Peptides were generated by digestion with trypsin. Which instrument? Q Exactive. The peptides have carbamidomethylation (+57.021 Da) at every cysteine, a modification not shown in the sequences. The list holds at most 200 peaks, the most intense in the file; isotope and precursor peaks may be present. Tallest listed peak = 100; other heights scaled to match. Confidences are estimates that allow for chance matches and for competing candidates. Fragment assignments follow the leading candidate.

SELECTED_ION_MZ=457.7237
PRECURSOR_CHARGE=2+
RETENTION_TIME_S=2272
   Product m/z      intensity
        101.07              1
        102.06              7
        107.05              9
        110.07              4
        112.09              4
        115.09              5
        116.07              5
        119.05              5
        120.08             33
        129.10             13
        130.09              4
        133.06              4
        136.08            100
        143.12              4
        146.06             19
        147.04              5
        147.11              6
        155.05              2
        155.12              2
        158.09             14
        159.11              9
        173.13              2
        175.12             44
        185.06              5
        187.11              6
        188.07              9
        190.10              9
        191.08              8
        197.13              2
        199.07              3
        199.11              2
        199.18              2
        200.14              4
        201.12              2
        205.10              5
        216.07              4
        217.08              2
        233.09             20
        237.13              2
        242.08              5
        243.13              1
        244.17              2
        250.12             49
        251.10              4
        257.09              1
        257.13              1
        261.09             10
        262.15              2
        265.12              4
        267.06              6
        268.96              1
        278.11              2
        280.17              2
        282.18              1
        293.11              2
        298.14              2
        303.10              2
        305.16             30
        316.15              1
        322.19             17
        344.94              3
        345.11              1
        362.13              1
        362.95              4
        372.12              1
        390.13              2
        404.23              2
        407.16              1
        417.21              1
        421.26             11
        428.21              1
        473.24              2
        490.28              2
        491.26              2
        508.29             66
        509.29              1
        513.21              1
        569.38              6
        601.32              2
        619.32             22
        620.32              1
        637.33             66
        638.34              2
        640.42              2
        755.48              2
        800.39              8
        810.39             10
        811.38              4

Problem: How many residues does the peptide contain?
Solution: A total of 7 residues.

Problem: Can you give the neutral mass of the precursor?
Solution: 913.433 Da = 2 × (m/z − 1.00728).

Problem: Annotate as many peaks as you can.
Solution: [(102.06, "imm E"), (112.09, "imm R-NH3"), (120.08, "imm F"), (136.08, "imm Y"), (158.09, "y1-NH3"), (159.11, "int. SV-CO"), (175.12, "y1"), (187.11, "int. SV"), (199.07, "int. ES-H2O"), (217.08, "int. ES"), (250.12, "a2"), (261.09, "b2-NH3"), (265.12, "int. YE-CO"), (278.11, "b2"), (293.11, "int. YE"), (298.14, "int. ESV-H2O"), (305.16, "y2-NH3"), (316.15, "int. ESV"), (322.19, "y2"), (390.13, "b3-NH3"), (404.23, "y3-NH3"), (407.16, "b3"), (421.26, "y3"), (490.28, "y4-H2O"), (491.26, "y4-NH3"), (508.29, "y4"), (509.29, "y4 13C"), (619.32, "y5-H2O"), (620.32, "y5-H2O 13C"), (637.33, "y5"), (638.34, "y5 13C"), (800.39, "y6")]

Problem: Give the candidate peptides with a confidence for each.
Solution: NYESVFR
Est. probability: 99%

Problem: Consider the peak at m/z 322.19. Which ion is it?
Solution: m/z 322.19, ion y2, the last 2 residues (FR), charge 1+.